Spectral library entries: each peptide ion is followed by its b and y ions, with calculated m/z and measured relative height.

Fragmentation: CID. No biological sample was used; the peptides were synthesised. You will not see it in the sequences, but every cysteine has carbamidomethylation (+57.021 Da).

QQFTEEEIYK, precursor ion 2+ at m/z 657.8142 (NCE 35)
257.124 8 b2
310.176 47 y2
341.176 7 y5^2+
404.193 7 b3
405.698 7 y6^2+
423.260 23 y3
456.221 9 y7^2+
505.241 3 b4
529.756 66 y8^2+
552.303 45 y4
593.785 19 y9^2+
634.283 8 b5
681.345 100 y5
763.326 3 b6
810.388 99 y6
892.368 7 b7
911.436 96 y7
1005.452 2 b8
1058.504 62 y8
1168.516 8 b9
1186.563 3 y9

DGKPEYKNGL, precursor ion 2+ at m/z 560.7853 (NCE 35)
301.151 6 b3
362.187 1 y6^2+
398.203 2 b4
410.714 5 y7^2+
431.261 4 y4
466.727 4 b8^2+
474.761 7 y8^2+
495.238 12 b9^2+
503.272 30 y9^2+
527.246 7 b5
594.325 10 y5
690.309 4 b6
818.404 8 b7
820.420 100 y7

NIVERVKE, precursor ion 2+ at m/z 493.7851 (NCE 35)
148.060 2 y1
228.134 26 b2
276.155 5 y2
327.203 11 b3
375.224 2 y3
380.222 16 y6^2+
420.259 7 b7^2+
436.764 11 y7^2+
456.245 2 b4
531.325 10 y4
612.346 39 b5
660.367 30 y5
711.415 13 b6
759.436 100 y6
839.510 6 b7

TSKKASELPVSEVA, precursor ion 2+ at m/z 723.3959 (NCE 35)
317.182 2 b3
405.198 4 y4
445.277 4 b4
471.766 1 b9^2+
504.266 2 y5
516.314 7 b5
521.301 6 b10^2+
564.817 4 b11^2+
565.309 6 y11^2+
601.319 52 y6
603.346 5 b6
629.356 64 y12^2+
672.872 2 y13^2+
678.872 100 b13^2+
714.403 22 y7
732.389 11 b7
843.446 1 y8
845.473 79 b8
930.478 4 y9
942.525 4 b9
1001.515 3 y10
1041.594 27 b10
1128.626 6 b11
1129.610 10 y11
1257.668 6 b12

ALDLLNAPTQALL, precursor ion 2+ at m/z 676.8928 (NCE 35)
245.186 3 y2
300.155 5 b3
316.223 2 y3
413.239 14 b4
444.282 2 y4
526.324 34 b5
545.329 3 y5
640.366 61 b6
642.382 100 y6
711.404 53 b7
713.419 73 y7
827.462 47 y8
909.504 3 b9
940.546 10 y9
1037.563 8 b10
1053.630 3 y10
1108.600 49 b11
1221.684 3 b12

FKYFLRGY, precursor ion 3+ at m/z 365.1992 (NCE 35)
182.081 11 y1
239.103 14 y2
254.648 13 y4^2+
276.171 6 b2
293.655 5 b4^2+
328.182 10 y5^2+
350.197 53 b5^2+
395.204 100 y3
409.713 15 y6^2+
428.247 34 b6^2+
439.234 5 b3
456.758 20 b7^2+
473.761 59 y7^2+
508.288 70 y4
586.302 16 b4
655.356 4 y5
818.420 3 y6

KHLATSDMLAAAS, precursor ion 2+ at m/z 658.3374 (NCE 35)
319.161 1 y4
379.245 1 b3
450.282 2 b4
534.779 8 b10^2+
551.330 1 b5
563.286 1 y6
570.298 48 b11^2+
605.816 100 b12^2+
753.389 2 b7
884.429 1 b8
997.514 4 b9
1068.551 5 b10
1139.588 3 b11

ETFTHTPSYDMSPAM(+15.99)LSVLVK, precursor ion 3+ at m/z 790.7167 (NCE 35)
246.181 3 y2
329.729 1 y6^2+
359.265 6 y3
403.246 3 y7^2+
407.690 2 b7^2+
438.765 2 y8^2+
451.206 2 b8^2+
458.334 7 y4
479.214 3 b4
487.291 93 y9^2+
530.807 39 y10^2+
532.738 3 b9^2+
545.366 12 y5
590.251 15 b10^2+
596.327 4 y11^2+
616.273 6 b5
655.772 21 b11^2+
658.450 17 y6
699.288 49 b12^2+
717.320 79 b6
735.373 5 y13^2+
747.814 13 b13^2+
778.889 84 y14^2+
783.332 2 b14^2+
805.485 10 y7
814.373 4 b7
827.415 7 y15^2+
856.850 4 b15^2+
876.522 10 y8
877.939 5 y16^2+
901.405 5 b8
913.392 11 b16^2+
946.468 6 y17^2+
956.908 9 b17^2+
973.575 100 y9
1006.442 14 b18^2+
1060.607 35 y10
1062.984 12 b19^2+
1064.468 8 b9
1070.526 6 y19^2+
1112.519 35 b20^2+
1121.050 3 y20^2+
1179.495 8 b10
1191.648 6 y11
1306.675 2 y12
1310.536 12 b11
1397.568 21 b12

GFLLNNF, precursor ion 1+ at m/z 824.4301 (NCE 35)
280.129 4 y2
318.181 14 b3
394.172 28 y3
431.265 19 b4
507.256 30 y4
545.308 29 b5
620.340 34 y5
659.351 100 b6